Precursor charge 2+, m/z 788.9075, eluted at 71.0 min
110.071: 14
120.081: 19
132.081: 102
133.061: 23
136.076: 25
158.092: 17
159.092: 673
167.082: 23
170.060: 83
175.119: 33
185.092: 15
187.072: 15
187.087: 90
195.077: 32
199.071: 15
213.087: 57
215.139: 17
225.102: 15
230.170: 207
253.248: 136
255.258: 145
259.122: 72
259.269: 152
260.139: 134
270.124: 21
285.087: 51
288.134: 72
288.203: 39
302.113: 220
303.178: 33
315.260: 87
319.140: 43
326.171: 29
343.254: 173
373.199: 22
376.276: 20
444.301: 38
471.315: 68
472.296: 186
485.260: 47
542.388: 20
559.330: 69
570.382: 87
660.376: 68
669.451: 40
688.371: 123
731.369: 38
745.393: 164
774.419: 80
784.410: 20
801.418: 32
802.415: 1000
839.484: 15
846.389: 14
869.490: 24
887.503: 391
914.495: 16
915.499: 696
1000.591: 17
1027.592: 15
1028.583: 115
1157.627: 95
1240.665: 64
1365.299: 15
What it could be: {"[TMT6plex]-IESEGGLIETWN": 0.99}
Formula: C67[13C]4H110N15[15N]O24
Precursor mass error: +1.3 ppm
Explained intensity: 74%
Cleavages seen: 11 of 11
Cleavage: one end was not made by the enzyme
Fragment assignments:
133.061: y1
159.092: Imm-W
187.072: int(EG)
230.170: intact tag
260.139: int(TW-CO)
270.124: int(TW-H2O)
288.134: int(TW)
302.113: y2-NH3
315.260: a1
319.140: y2
343.254: b1
444.301: a2
472.296: b2
559.330: b3
660.376: a4
688.371: b4
745.393: b5
774.419: a6
784.410: b6-H2O
802.415: b6
887.503: a7
915.499: b7
1000.591: a8
1028.583: b8
1157.627: b9
1240.665: b10-H2O

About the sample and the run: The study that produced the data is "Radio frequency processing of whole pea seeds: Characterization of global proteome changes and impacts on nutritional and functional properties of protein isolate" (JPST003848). Sample organism: Lathyrus oleraceus subsp. oleraceus. Conditions of this sample: material: seed protein isolate. Peptides were produced with trypsin as the protease. Which instrument? Q Exactive.